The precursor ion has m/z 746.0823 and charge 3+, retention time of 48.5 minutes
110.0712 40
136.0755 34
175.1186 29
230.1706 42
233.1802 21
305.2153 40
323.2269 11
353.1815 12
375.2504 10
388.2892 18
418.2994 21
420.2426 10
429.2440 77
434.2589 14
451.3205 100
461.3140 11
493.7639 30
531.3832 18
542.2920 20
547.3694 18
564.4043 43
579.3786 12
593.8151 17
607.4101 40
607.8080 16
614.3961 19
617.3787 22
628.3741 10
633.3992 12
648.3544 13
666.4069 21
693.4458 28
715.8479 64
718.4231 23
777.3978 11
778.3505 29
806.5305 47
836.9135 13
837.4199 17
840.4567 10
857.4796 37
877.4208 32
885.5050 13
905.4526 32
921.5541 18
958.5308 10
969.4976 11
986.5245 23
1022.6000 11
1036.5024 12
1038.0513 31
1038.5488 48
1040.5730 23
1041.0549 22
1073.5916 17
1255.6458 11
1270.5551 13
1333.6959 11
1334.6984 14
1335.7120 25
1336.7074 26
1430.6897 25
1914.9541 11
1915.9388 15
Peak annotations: 451.3205: y1 | 564.4043: y2 | 693.4458: y3 | 806.5305: y4 | 921.5541: y5 | 1022.6000: y6 | 461.3140: b1 | 857.4796: b5 | 429.2440: b5^2 | 986.5245: b6 | 493.7639: b6^2 | 542.2920: b7^2 | 607.8080: b8^2 | 1430.6897: b10 | 715.8479: b10^2 | 836.9135: b12^2 | 628.3741: b3-NH3 | 840.4567: b5-NH3 | 420.2426: b5-H2O^2 | 969.4976: b6-NH3 | 958.5308: a6 | 305.2153: cleaved tag | 837.4199: b12^2 M+1
Ranked matches: {"(tmtpro)-RPSPDEPMTN(deam)LELK(tmtpro)": "high"}
Mods: a TMTpro tag on the N-terminus, deamidation on N10 and a TMTpro tag on K14
Elemental formula: C85[13C]14H164N20[15N]4O31S
Precursor mass error: +8.2 ppm
Intensity explained: 44%
Bond coverage: 10 of 13
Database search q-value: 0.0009
Neutral mass: 2235.225 Da

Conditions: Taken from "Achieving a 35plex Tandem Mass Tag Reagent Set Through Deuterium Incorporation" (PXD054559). Sampled organism(s): Homo sapiens. Experimental condition: material: cells. Digestion was done with trypsin. Acquired with HCD fragmentation.